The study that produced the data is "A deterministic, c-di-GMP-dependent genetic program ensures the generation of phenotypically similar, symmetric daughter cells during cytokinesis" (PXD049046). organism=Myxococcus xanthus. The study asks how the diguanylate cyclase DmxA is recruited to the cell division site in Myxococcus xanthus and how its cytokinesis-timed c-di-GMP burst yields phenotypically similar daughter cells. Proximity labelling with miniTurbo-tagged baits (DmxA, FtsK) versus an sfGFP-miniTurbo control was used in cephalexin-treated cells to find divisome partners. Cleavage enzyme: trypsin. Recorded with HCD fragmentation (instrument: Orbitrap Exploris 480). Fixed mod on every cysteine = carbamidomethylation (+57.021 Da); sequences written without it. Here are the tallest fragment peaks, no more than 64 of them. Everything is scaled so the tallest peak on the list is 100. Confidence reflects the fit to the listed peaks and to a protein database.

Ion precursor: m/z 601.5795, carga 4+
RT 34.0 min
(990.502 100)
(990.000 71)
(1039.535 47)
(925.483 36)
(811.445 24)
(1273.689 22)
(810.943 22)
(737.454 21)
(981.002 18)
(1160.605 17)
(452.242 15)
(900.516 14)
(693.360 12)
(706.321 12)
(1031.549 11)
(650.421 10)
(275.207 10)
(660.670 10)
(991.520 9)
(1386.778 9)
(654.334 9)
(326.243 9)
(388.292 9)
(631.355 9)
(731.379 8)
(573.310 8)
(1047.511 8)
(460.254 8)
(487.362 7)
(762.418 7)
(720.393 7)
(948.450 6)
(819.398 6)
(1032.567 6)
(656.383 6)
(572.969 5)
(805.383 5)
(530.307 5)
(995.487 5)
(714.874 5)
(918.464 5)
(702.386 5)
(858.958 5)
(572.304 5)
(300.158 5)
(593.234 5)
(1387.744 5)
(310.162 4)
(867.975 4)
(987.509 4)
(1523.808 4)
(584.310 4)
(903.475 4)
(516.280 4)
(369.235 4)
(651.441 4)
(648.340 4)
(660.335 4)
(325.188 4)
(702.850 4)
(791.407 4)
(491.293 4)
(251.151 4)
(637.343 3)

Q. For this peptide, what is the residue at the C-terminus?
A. K (lysine).

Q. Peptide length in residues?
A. Peptide length = 20 residues.

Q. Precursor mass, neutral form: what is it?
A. Taking the proton mass 1.00728 off the m/z and then multiplying by 4 gives 2402.289 Da.

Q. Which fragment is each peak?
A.
- 275.207: y2
- 388.292: y3
- 487.362: y4
- 650.421: y5
- 737.454: y6
- 369.235: y6^2+
- 900.516: y7
- 1031.549: y8
- 516.280: y8^2+
- 1160.605: y9
- 1273.689: y10
- 637.343: y10^2+
- 1386.778: y11
- 1523.808: y12
- 762.418: y12^2+
- 810.943: y13^2+
- 867.975: y14^2+
- 925.483: y15^2+
- 990.000: y16^2+
- 660.335: y16^3+
- 1039.535: y17^2+
- 693.360: y17^3+
- 326.243: b3
- 858.958: y14-H2O^2+
- 981.002: y16-H2O^2+
- 251.151: int HI
- 811.445: y13^2+ isotope
- 990.502: y16^2+ isotope

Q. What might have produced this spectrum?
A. VLIVEDNPHIIEMYSYVLKK
Probability: 0.99

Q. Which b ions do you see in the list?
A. b3.